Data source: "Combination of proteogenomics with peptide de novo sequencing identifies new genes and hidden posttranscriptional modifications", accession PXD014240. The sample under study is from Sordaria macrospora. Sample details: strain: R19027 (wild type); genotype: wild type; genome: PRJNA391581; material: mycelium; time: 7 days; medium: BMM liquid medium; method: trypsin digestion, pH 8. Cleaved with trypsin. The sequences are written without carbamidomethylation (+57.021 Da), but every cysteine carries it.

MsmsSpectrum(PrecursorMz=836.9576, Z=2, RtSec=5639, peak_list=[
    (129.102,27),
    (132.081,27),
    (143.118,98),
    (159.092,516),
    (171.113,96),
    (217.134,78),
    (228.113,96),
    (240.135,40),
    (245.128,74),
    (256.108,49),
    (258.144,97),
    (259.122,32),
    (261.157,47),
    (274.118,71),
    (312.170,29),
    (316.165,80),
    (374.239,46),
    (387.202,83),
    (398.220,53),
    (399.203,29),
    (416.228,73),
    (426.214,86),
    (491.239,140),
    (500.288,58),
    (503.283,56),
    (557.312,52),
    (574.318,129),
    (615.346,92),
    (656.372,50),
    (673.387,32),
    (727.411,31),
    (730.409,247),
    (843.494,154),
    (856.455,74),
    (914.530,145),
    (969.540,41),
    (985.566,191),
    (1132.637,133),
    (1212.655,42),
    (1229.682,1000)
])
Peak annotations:
129.102 → y1-H2O
143.118 → a2
159.092 → imm. W
171.113 → b2
217.134 → internal-PF-CO
240.135 → b3-H2O
245.128 → internal-PF
256.108 → internal-SW-H2O
258.144 → b3
261.157 → y2
274.118 → internal-SW
316.165 → internal-PFA
374.239 → y3
387.202 → internal-ISW
426.214 → b4-H2O
500.288 → internal-PFAAL
503.283 → y4
574.318 → y5
615.346 → y12++
673.387 → y6
730.409 → y7
843.494 → y8
914.530 → y9
985.566 → y10
1132.637 → y11
1212.655 → y12-NH3
1229.682 → y12
Potential peptides:
* GISWPFAALGVAELNK: 0.99
Modified residues: none
Monoisotopic mass: 1671.8984 Da
Error: +1.3 ppm
Source protein: Uncharacterized protein (SMACR_08610, A0A8S8ZIB3)
Measured neutral mass: 1671.901 Da